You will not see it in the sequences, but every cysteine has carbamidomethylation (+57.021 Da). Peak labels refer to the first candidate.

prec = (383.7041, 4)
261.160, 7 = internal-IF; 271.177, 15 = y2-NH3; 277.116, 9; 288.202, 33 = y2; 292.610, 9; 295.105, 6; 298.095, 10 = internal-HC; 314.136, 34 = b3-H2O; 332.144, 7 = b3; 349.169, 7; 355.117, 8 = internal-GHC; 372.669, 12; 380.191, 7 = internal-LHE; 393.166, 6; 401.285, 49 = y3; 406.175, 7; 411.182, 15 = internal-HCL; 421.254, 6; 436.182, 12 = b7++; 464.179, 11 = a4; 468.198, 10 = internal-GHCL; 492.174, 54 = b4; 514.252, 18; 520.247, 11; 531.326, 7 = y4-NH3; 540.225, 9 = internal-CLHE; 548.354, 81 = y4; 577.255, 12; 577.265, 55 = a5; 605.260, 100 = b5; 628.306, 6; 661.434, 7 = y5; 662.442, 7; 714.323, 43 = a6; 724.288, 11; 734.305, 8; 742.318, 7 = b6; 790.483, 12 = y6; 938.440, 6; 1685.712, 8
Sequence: HGHCLHEIFLLR - very strong
Chemical formula: C69H106N22O16S
Mass error: -0.3 ppm
Bond coverage: 8 of 11
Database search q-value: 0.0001
From protein: Alkyldihydroxyacetonephosphate synthase, peroxisomal (Agps, Q8C0I1)
Protein positions: 174-185
Organism: Mus musculus
Order taken from the database: H1-H3, L11-R12

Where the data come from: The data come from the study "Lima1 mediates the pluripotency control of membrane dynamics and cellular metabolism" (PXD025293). Species of origin: Mus musculus. Sample details: treatment: proximity-dependent biotinylation of Lima1 interactors; extract: anti-biotin antibody enrichment of biotinylated peptides. Peptides were generated by digestion with trypsin. Measured on timsTOF Pro. Processing: isotope clusters collapsed and converted to charge 1; other peaks left as measured.